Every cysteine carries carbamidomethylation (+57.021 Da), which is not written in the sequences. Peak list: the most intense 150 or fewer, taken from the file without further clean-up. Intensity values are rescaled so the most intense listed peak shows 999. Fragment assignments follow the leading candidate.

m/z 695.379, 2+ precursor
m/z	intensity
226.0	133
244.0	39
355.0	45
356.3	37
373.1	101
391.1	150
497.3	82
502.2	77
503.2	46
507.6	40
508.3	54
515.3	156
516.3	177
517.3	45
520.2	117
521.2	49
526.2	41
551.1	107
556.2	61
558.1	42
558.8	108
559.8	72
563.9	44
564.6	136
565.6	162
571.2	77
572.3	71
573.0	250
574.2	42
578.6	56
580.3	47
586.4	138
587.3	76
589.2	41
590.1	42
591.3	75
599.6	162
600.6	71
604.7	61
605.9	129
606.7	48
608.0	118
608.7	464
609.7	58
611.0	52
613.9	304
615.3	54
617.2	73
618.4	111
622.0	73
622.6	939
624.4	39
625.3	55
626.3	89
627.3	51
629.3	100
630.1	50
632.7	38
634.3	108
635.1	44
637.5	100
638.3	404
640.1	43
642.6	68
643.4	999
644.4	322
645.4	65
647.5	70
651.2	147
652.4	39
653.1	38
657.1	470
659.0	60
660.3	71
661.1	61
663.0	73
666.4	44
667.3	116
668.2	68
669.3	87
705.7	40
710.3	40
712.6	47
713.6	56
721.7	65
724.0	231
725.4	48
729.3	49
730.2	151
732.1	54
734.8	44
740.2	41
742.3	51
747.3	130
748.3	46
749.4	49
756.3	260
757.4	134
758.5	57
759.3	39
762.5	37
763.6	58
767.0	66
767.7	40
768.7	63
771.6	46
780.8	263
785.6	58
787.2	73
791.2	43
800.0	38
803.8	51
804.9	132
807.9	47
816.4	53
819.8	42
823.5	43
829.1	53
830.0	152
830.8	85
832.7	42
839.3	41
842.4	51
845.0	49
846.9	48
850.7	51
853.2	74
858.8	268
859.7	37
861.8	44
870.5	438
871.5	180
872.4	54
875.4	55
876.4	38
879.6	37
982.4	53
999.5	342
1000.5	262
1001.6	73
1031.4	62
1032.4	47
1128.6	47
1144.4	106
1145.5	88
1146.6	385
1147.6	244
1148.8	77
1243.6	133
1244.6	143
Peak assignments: y6 at 643.4 | b11(2+) at 622.6 | y8 at 870.5 | y11(2+) at 638.3 | y10 at 1146.6 | y9 at 999.5 | y6 M+1 at 644.4 | y9 M+1 at 1000.5 | y7 at 756.3 | y10 M+1 at 1147.6 | y8 M+1 at 871.5 | b9(2+) at 516.3 | y4 at 515.3 | b6-NH3 at 730.2 | b3 at 391.1 | y5 at 586.4 | y7 M+1 at 757.4 | b2-H2O at 226.0 | b11 at 1243.6 | b6 at 747.3 | b4 at 520.2 | b5 at 634.3 | b10 at 1144.4 | b3-H2O at 373.1 | y6-NH3 at 626.3 | b10 M+1 at 1145.5 | y4-H2O at 497.3 | b4-H2O at 502.2 | b5-NH3 at 617.2 | b8 at 875.4 | b6-H2O at 729.3 | b4 M+1 at 521.2 | b6 M+1 at 748.3 | b5 M+1 at 635.1 | b2 at 244.0 | b8 M+1 at 876.4
Best candidate: DKFENLGARLVQ, 99%
Chemical formula: C61H100N18O19
Monoisotopic mass: 1388.7412 Da
Backbone bonds with an ion: 11 of 11
Source protein: Heat shock protein 60, mitochondrial (hsp60, Q09864)
Position in protein: 95-106
Species: Schizosaccharomyces pombe
Order not shown by the fragments: none

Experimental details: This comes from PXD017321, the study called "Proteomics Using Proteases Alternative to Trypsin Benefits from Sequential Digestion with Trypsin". The sample comes from Schizosaccharomyces pombe OY26. Conditions of this sample: strain: oy26; material: whole cell lysate; extract: in-gel digest with AspN. The peptides come from proteins digested with Asp-N. Acquisition details: instrument LTQ Orbitrap Elite, fragmentation CID. Fragment m/z values are accurate only to about 0.5.